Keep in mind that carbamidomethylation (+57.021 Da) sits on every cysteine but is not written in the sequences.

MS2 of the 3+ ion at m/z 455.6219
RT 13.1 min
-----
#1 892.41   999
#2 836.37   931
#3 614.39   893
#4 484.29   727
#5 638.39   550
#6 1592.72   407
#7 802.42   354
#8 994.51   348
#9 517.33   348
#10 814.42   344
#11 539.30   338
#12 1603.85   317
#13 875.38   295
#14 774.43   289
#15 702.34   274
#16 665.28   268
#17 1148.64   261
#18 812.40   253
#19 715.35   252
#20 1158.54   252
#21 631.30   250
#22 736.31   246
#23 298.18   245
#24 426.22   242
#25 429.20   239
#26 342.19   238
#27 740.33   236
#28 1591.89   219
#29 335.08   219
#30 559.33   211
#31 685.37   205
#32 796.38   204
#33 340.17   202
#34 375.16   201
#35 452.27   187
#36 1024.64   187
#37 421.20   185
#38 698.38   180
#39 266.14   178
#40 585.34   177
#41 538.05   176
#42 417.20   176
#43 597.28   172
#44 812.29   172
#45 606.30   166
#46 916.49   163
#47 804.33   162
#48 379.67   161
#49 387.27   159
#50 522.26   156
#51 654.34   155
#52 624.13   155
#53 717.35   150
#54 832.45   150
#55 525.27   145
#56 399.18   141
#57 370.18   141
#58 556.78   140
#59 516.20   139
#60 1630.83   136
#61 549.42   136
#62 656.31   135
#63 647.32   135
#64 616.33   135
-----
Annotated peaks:
m/z 517.33: y4
m/z 614.39: y5
m/z 638.39: b6
First choice: LVKPAEIPELKK (prob. 0.90)
Modifications: none; Chemical formula: C64H113N15O17; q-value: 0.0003; Measured neutral mass: 1363.844 Da; Residues whose order the peaks leave open: L1-E6, E9-K12

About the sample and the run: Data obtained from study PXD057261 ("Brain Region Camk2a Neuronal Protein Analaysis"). Species sampled: Mus musculus. Sample conditions: extract: BONCAT-labelled protein enrichment (DBCO beads). Digest: trypsin. Instrument for these spectra: timsTOF Pro.